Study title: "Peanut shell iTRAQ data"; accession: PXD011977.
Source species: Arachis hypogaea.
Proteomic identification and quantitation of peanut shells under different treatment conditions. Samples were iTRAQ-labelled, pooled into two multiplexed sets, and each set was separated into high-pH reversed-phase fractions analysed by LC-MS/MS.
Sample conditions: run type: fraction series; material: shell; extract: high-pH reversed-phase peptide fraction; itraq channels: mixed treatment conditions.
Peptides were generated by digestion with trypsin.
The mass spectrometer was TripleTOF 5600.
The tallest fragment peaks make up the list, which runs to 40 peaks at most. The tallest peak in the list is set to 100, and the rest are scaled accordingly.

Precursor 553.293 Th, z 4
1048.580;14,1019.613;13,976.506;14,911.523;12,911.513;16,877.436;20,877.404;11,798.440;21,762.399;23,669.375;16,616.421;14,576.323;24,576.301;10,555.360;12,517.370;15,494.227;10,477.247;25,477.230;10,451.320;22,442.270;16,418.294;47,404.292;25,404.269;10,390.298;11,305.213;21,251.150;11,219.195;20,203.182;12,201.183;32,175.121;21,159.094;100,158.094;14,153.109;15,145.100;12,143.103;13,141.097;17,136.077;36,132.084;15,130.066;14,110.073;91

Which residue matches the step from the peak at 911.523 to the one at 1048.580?
Delta = 137.057; match: histidine (H) (residue mass 137.059).

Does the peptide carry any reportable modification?
Yes: an iTRAQ 8-plex tag on the N-terminus and deamidation on N9.

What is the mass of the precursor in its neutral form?
Taking the proton mass 1.00728 off the m/z and then multiplying by 4 gives 2209.143 Da.

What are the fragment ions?
175.121 y1, 477.247 y4, 576.301 y5, 762.399 y7, 877.436 y8, 976.506 y9, 418.294 b1, 555.360 b2, 798.440 b4, 911.523 b5, 1048.580 b6, 158.094 y1-17, 390.298 a1, 251.150 internal LH, 110.073 imm. H, 159.094 imm. W, 305.213 whole tag

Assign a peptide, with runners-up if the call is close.
[iTRAQ8plex]-IHNELHWVN[Deamidated]SVVSNTR - 98%

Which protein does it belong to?
Protein SIEVE ELEMENT OCCLUSION B (DS421_19g660000, A0A6B9V9X0), residues 456 to 471.